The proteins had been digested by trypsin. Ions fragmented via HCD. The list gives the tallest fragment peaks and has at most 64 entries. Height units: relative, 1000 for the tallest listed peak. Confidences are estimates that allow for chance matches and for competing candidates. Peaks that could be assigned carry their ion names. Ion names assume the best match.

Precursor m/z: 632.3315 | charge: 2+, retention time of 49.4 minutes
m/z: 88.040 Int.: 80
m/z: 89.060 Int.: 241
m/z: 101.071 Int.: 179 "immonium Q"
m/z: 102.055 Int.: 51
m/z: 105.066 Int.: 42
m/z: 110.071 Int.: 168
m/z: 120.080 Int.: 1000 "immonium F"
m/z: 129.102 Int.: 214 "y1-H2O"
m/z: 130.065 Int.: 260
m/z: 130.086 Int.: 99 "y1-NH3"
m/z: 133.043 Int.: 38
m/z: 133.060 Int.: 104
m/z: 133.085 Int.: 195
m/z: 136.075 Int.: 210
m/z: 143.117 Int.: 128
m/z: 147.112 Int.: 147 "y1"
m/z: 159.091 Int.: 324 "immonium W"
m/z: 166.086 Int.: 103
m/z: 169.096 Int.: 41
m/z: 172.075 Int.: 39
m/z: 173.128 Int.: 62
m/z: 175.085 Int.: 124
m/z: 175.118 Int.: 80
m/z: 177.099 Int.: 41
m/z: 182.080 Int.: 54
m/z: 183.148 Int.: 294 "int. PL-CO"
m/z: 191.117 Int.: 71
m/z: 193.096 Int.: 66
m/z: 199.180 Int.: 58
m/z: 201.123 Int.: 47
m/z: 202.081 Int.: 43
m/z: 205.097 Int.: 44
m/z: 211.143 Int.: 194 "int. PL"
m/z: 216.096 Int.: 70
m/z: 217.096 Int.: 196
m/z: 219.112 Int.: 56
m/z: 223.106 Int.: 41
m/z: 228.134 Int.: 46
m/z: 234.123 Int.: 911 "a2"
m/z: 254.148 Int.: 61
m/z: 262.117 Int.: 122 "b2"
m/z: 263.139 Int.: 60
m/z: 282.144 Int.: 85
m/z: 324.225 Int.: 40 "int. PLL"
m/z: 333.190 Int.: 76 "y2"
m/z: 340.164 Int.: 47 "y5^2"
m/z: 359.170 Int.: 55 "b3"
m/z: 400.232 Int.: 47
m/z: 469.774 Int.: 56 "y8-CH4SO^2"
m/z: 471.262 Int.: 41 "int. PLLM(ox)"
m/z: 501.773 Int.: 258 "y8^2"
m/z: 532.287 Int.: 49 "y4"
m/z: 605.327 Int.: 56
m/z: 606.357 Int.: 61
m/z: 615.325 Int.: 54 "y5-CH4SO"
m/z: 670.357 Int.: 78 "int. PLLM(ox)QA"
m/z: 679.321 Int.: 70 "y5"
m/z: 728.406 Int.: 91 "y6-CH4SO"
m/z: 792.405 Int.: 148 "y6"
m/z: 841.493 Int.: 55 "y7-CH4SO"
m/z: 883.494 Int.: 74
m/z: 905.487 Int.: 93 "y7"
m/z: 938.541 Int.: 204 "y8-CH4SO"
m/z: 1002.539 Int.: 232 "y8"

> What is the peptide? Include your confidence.
NFPLLM(ox)QAWK (0.99)

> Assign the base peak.
m/z: 120.080 | Ion: immonium F | Description: the immonium ion of phenylalanine